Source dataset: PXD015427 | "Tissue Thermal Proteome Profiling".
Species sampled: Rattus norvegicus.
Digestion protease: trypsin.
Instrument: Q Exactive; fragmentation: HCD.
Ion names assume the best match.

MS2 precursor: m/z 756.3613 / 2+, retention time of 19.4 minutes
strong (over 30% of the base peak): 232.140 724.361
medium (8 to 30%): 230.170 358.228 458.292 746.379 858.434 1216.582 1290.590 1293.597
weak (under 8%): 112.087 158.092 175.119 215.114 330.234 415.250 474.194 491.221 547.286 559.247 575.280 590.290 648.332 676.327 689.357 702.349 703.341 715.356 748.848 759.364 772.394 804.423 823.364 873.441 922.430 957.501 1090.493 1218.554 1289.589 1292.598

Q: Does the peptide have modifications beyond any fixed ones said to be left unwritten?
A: Yes. Modification entry: a TMT 6/10/11-plex tag on the N-terminus, carbamidomethylation on C3 and oxidation on M5.

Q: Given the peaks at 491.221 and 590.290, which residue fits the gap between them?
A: Observed difference: 99.069. Matching residue: valine (V). Residue mass: 99.068.

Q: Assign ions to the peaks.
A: 175.12 (y(1) +R), 232.14 (y(2) +G), 491.22 (y(5) +GSD), 590.29 (y(6) +V), 689.36 (y(7) +V), 358.23 (b(1) +[+229.1629]-Q), 415.25 (b(2) +G), 575.28 (b(3) +C[+57.0215]), 676.33 (b(4) +T), 823.36 (b(5) +M[+15.9949]), 922.43 (b(6) +V), 158.09 (y(1)-NH3), 215.11 (y(2)-NH3), 474.19 (y(5)-NH3), 772.39 (y(8)-CH4SO), 873.44 (y(9)-CH4SO), 1090.49 (y(11)-CH4SO), 759.36 (b(5)-CH4SO), 858.43 (b(6)-CH4SO), 957.50 (b(7)-CH4SO), 1216.58 (b(10)-CH4SO), 330.23 (a(1)), 547.29 (a(3)), 648.33 (a(4)), 724.36 (prec-CH4SO++), 112.09 (imm(R-NH3)), 230.17 (intact tag)

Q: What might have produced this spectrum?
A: [+229.1629]-QGC[+57.0215]TM[+15.9949]VVGSDGR
Confidence: high, 99%
Next best: none in contention

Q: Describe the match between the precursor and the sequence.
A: theoretical_mz=756.3608; error=+0.6 ppm.